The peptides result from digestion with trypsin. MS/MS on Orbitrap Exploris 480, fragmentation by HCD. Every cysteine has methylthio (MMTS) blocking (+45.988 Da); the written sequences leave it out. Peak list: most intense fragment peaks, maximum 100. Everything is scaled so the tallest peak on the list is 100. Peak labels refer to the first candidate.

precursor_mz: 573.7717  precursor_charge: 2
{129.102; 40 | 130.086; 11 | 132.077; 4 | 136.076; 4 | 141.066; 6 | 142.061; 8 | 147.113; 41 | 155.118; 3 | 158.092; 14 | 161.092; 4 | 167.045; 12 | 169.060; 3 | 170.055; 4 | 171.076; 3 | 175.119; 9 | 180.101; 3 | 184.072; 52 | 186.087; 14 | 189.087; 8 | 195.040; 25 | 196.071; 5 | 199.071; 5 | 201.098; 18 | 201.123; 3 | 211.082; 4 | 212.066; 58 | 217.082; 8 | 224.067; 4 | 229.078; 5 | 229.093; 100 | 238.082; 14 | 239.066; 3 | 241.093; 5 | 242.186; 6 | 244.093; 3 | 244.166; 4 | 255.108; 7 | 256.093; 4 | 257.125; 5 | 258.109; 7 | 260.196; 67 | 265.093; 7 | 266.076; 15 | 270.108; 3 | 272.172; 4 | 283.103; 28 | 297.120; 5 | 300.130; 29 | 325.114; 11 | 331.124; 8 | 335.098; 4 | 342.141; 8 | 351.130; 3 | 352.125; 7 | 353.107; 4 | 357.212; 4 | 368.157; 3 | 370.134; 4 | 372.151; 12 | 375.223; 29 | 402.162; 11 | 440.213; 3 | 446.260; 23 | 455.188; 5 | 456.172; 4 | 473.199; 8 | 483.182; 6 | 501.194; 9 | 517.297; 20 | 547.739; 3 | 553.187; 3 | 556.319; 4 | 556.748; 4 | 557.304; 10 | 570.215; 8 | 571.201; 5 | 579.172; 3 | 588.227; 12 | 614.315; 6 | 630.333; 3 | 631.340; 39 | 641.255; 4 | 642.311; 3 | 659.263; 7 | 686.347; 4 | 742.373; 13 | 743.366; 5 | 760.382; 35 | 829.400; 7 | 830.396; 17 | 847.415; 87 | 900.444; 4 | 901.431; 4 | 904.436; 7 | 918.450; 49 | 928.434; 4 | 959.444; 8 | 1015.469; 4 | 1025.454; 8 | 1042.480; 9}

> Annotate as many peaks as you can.
229.093 b2, 847.415 y8, 260.196 y2, 212.066 b2-17, 918.450 y9, 147.113 y1, 129.102 y1-18, 631.340 y6, 760.382 y7, 375.223 y3, 300.130 b3, 283.103 b3-17, 446.260 y4, 517.297 y5, 201.098 a2, 186.087 int NA, 158.092 int NA-28, 742.373 y7-18, 372.151 int NAAD, 130.086 y1-17, 402.162 int NASE, 331.124 int SEN, 189.087 int SE-28, 217.082 int SE, 258.109 int AAD, 829.400 y8-18, 614.315 y6-17, 242.186 y2-18, 257.125 int NAA, 199.071 int SE-18, 370.134 b4-17, 357.212 y3-18, 1015.469 y10-17, 901.431 y9-17, 211.082 b2-18, 900.444 y9-18, 244.093 int EN

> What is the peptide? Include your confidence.
NNASENAADLK (0.99)

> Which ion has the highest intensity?
m/z: 229.093 | Ion: b2 | Description: the first 2 residues (NN), charge 1+

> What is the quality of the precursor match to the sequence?
That is an error of -2.1 ppm, since the calculated m/z is 573.7729.

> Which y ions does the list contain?
y1, y2, y3, y4, y5, y6, y7, y8 and y9.

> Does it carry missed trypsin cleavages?
None were missed.